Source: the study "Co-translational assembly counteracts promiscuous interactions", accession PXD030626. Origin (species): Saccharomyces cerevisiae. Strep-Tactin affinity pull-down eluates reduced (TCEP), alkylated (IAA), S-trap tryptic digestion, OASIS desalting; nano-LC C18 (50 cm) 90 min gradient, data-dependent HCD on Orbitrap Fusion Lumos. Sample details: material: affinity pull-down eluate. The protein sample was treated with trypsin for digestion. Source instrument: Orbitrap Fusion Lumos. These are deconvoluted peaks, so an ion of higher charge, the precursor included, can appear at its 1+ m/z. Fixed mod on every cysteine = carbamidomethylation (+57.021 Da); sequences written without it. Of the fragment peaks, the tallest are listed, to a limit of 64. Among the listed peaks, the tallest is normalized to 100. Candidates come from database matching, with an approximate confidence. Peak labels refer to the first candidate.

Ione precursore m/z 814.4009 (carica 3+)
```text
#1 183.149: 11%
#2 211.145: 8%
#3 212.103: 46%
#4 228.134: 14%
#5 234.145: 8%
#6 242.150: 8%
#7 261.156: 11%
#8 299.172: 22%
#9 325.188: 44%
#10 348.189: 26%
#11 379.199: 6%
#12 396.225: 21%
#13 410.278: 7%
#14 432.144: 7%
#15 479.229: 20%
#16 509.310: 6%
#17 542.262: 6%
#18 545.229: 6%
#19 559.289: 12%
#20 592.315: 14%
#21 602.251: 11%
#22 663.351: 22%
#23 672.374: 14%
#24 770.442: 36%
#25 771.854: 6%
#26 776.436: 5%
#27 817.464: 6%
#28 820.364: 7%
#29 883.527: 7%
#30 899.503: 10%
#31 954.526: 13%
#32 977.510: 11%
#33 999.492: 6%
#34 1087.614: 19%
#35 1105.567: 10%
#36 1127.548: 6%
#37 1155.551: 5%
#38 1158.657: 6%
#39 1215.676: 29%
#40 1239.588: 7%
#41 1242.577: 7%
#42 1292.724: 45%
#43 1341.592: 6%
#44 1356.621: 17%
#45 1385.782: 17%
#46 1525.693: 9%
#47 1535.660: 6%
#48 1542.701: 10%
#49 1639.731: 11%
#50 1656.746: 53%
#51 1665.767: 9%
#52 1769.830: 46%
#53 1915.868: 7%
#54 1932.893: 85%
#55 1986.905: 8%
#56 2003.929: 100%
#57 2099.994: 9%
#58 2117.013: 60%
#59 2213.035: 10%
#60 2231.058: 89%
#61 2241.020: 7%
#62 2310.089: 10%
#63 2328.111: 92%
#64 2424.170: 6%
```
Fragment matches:
* 261.156 = y2
* 348.189 = y3
* 479.229 = y4
* 592.315 = y5
* 663.351 = y6
* 776.436 = y7
* 977.510 = y9
* 1105.567 = y10
* 1242.577 = y11
* 1356.621 = y12
* 1542.701 = y13
* 771.854 = y13^2
* 1656.746 = y14
* 1769.830 = y15
* 1932.893 = y16
* 2003.929 = y17
* 2117.013 = y18
* 2231.058 = y19
* 2328.111 = y20
* 211.145 = b2
* 325.188 = b3
* 509.310 = b5
* 672.374 = b6
* 899.503 = b8
* 1665.767 = b14
* 1639.731 = y14-NH3
* 820.364 = y14-NH3^2
* 1915.868 = y16-NH3
* 1986.905 = y17-NH3
* 2099.994 = y18-NH3
* 2213.035 = y19-H2O
* 2310.089 = y20-H2O
* 1155.551 = y20-H2O^2
* 183.149 = a2
* 212.103 = int(PN)
* 228.134 = int(NL)
* 299.172 = int(NLA)
* 396.225 = int(PNLA)
* 559.289 = int(PNLAY)
Call: IPNLAYINWNDQSNLALMSNK with a sodium ion in place of a proton (+21.982 Da); the site is not settled (confidence 90%)
Protein's organism: Saccharomyces cerevisiae; Observed mass: 2440.181 Da